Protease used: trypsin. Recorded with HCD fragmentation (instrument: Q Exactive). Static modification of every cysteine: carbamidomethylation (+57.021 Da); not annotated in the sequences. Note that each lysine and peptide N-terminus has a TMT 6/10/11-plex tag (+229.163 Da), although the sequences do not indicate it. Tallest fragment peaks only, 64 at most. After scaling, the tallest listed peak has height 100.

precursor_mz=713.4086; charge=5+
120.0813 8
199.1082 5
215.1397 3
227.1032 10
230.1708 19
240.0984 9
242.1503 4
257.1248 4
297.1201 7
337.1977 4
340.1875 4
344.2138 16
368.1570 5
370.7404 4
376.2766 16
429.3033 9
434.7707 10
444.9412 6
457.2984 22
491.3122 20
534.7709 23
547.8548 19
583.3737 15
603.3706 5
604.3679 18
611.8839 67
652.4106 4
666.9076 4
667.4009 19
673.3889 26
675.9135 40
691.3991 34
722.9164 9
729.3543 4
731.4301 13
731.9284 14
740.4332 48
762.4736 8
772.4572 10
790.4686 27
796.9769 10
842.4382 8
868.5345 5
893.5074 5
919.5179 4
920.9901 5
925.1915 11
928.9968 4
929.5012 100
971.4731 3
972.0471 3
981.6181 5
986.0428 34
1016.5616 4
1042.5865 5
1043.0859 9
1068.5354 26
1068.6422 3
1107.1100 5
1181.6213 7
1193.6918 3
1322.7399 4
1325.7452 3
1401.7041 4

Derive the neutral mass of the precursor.
With 1.00728 as the proton mass, (m/z − 1.00728) × 5 = 3562.007 Da.

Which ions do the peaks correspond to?
120.0813 F immonium, 199.1082 internal PE-CO, 227.1032 internal PE, 230.1708 tag ion, 242.1503 internal LQ, 257.1248 internal QGA, 340.1875 internal PEI, 344.2138 b1, 370.7404 y4^2, 376.2766 y1, 429.3033 a2, 434.7707 y5^2, 457.2984 b2, 491.3122 y6^2, 547.8548 y7^2, 583.3737 y8^2, 603.3706 y9-NH3^2, 604.3679 b3, 611.8839 y9^2, 652.4106 y3-NH3, 667.4009 y10-NH3^2, 673.3889 b4-H2O, 675.9135 y10^2, 691.3991 b4, 731.4301 y11-H2O^2, 731.9284 y11-NH3^2, 740.4332 y11^2, 762.4736 a5, 772.4572 b5-H2O, 790.4686 b5, 796.9769 y12^2, 868.5345 y5, 920.9901 b14-NH3^2, 925.1915 y22^3, 929.5012 b14^2, 981.6181 y6, 986.0428 b15^2, 1016.5616 b7, 1042.5865 b16^2, 1043.0859 b16^2 iso1, 1107.1100 b17^2

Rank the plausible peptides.
NIFSVPEIVRETQDLIEQGALLQAHRK
Certainty: 99%